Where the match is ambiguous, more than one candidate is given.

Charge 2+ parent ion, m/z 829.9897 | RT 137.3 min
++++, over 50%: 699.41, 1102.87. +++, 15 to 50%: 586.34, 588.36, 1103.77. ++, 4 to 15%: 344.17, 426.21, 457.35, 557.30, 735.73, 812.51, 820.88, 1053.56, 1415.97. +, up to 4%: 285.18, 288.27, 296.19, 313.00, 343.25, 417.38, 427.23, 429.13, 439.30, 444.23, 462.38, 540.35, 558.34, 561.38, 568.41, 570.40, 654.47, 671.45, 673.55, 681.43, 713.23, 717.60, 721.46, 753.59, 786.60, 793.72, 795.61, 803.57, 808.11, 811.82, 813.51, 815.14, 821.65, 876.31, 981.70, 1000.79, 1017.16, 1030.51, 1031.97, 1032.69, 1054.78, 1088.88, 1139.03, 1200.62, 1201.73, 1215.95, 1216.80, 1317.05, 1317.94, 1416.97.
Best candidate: (cam)-SVSLLPTTYIAIVPK
Estimated confidence: 30%
Precursor neutral mass: 1657.965 Da
Interpreted peaks: 343.25: y3; 426.21: b4-H2O; 427.23: b4-H2O isotope; 439.30: y4-NH3; 444.23: b4; 557.30: b5; 558.34: b5 isotope; 699.41: y13-H2O 2+; 1102.87: y10; 1103.77: y10 isotope; 1215.95: y11; 1216.80: y11 isotope; 1317.05: b12; 1317.94: b12 isotope

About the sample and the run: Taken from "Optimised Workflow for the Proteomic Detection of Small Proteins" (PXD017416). Species: Bacillus subtilis subsp. subtilis str. 168. Experimental condition: strain: 168 trp+; material: cells; extract: trypsin digest; method: LTQ Orbitrap Elite, CID. The digest was prepared with trypsin. Ions fragmented via CID. Expect fragment mass errors of up to 0.5 m/z.